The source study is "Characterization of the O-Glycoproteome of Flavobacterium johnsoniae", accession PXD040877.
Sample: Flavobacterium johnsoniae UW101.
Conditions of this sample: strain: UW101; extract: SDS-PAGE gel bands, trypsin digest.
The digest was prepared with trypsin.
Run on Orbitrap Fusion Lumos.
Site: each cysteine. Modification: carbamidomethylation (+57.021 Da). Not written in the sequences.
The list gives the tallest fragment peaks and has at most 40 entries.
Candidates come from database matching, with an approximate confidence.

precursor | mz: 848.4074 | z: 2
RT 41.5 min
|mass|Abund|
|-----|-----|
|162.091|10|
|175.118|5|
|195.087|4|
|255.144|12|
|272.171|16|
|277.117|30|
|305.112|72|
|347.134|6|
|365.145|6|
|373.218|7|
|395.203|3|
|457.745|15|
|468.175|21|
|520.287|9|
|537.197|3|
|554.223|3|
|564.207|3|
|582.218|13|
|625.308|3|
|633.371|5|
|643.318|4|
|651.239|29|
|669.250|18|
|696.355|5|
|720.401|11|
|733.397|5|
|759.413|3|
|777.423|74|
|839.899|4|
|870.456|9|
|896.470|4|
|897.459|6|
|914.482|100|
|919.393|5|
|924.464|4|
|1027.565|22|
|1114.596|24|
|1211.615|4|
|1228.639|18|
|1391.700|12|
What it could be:
1. [Delta:H(2)C(2)]-YDYNSIHGSIFTPR	0.90
Mods: an acetaldehyde adduct on the N-terminus
Theoretical neutral mass: 1694.8053 Da
Precursor mass error: -3.0 ppm
Cleavages seen: 12 of 13
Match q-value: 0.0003
Species: Flavobacterium johnsoniae
Observed mass: 1694.800 Da
Annotation: 162.09: a1, 175.12: y1, 195.09: int(HG), 255.14: y2-NH3, 272.17: y2, 277.12: a2, 305.11: b2, 347.13: int(YNS-H2O), 365.15: int(YNS), 373.22: y3, 395.20: int(SIHG), 457.75: y8 2+, 468.18: b3, 520.29: y4, 554.22: a4, 564.21: b4-H2O, 582.22: b4, 633.37: y5, 651.24: b5-H2O, 669.25: b5, 696.36: y12 2+, 720.40: y6, 759.41: y7-H2O, 777.42: y7, 839.90: precursor-NH3 2+, 896.47: y8-H2O, 897.46: y8-NH3, 914.48: y8, 919.39: b7, 1027.57: y9, 1114.60: y10, 1211.62: y11-NH3, 1228.64: y11, 1391.70: y12